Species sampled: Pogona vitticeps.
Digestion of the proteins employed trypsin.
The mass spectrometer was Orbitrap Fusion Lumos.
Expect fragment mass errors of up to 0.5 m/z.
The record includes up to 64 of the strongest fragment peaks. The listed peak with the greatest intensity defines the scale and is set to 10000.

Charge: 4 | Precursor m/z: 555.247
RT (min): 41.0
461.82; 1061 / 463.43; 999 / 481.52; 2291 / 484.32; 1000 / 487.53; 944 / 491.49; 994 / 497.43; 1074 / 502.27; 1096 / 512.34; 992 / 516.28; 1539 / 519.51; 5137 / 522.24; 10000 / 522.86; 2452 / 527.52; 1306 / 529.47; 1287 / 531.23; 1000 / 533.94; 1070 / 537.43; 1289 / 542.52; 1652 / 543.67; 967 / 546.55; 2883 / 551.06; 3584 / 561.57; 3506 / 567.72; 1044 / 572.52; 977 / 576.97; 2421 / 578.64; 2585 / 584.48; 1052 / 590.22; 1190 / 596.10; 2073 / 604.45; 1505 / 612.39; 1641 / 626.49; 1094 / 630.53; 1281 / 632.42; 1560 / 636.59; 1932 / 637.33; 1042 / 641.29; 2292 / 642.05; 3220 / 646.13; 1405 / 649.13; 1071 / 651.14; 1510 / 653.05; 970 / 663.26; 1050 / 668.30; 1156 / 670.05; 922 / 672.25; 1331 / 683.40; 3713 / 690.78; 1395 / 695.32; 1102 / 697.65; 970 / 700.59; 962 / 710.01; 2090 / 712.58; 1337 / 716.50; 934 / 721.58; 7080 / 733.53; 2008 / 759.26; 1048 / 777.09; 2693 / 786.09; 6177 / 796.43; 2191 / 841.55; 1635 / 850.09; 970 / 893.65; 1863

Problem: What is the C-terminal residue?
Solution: Arginine, symbol R.

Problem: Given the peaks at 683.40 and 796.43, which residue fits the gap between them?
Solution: The gap equals 113.03 and corresponds to leucine or isoleucine (L/I), which has a residue mass of 113.08.

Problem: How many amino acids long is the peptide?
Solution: The peptide is 18 residues long.

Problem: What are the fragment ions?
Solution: 683.40 = y5+, 796.43 = y6+, 519.51 = y8++, 576.97 = y9++, 721.58 = y11++, 786.09 = y12++, 850.09 = y13++, 893.65 = y14++, 533.94 = b9++, 551.06 = precursor-H2O++++

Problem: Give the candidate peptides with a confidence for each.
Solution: QSGC[+57.0215]SQEC[+57.0215]EDLKIGYKC[+57.0215]R [very high, 99%]

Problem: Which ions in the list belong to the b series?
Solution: b9.

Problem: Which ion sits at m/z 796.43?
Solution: The ion at m/z 796.43 is y6+, corresponding to the last 6 residues (IGYKCR), charge 1+.

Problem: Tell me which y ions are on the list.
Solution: y5, y6, y8, y9, y11, y12, y13 and y14.